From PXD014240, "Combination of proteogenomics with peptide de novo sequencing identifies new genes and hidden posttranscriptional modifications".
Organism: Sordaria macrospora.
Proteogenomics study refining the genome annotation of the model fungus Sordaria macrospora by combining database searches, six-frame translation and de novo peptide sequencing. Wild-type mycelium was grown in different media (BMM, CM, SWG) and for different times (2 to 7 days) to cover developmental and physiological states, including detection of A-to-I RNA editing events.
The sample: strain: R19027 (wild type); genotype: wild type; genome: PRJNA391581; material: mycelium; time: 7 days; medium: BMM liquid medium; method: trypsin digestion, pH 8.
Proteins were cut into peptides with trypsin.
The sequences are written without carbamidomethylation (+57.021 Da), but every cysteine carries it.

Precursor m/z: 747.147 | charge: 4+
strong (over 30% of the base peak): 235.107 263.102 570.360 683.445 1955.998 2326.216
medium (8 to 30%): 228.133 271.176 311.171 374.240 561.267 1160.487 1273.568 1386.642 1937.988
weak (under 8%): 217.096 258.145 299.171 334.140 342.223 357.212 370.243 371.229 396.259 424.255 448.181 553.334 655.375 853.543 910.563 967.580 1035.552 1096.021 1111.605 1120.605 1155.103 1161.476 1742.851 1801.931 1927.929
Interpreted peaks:
374.24	y3 +NLK
570.36	y5 +PV
683.45	y6 +L
342.22	y6++
853.54	y8 +GL
910.56	y9 +G
967.58	y10 +G
1801.93	y20
1956.00	y22 +PG
2326.22	y26
263.10	b2 +DF
334.14	b3 +A
448.18	b5 +GG
561.27	b6 +L
357.21	y3-NH3
553.33	y5-NH3
1937.99	y22-H2O
1155.10	y26-NH3++
235.11	a2
228.13	internal NL
258.15	internal SGL
299.17	internal AGGL
311.17	internal PVN
371.23	internal SGLI
424.26	internal LPVN
Best candidate: DFAGGLVSGLIPGHGHGSGTGGSGGGLLPVNLK
Confidence: 90%
Other possibilities: none found
PTMs: none; Formula: C131H209N39O41; Monoisotopic mass: 2984.5468 Da; Protein match: Uncharacterized protein (SMACR_00612, A0A8S8ZL82); Stretches of unproven order: D1-F2, S8-I11, P12-G13, H14-S23, G26-L27, P29-V30, N31-K33